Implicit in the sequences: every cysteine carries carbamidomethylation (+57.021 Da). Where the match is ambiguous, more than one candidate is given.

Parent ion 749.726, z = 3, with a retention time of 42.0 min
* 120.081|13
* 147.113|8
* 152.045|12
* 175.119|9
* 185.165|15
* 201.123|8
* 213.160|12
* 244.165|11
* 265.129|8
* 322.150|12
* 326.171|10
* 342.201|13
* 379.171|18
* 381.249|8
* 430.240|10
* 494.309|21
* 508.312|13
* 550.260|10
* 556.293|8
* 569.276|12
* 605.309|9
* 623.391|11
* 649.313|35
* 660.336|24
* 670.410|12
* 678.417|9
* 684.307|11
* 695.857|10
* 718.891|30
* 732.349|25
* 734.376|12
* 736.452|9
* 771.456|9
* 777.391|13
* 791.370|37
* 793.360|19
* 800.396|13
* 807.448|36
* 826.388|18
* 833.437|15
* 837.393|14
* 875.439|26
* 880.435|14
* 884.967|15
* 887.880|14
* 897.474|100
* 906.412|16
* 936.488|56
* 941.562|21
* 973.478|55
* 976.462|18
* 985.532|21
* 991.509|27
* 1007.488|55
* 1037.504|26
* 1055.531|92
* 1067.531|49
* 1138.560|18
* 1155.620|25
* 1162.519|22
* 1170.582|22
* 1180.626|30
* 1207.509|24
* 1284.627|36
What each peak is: {"y1 +K": 147.113, "y4 +FLT": 508.312, "y6 +AV": 678.417, "y7 +E": 807.448, "y8 +E": 936.488, "y9 +M": 1067.531, "y10 +A": 1138.560, "b6": 623.391, "b13": 1180.626, "b20-18^2": 991.509, "F immonium": 120.081}
Matches:
- NKPIAVIGGGDSAMEEAVFLTK 0.90
Modified residues: none | Calculated monoisotopic mass: 2246.1617 Da | Bond coverage: 8 of 21 | Residues whose order the peaks leave open: N1-V6, I7-S12, A17-V18, F19-T21

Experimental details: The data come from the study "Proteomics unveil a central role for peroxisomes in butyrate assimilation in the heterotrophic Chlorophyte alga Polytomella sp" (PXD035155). This one is from Polytomella sp. SAG 198.80. Recorded for this sample: strain: SAG 198.80; material: cells; medium: HBP medium with butyrate (1 gC/L); time: exponential growth phase. The peptides result from digestion with trypsin. The instrument used was Q Exactive HF.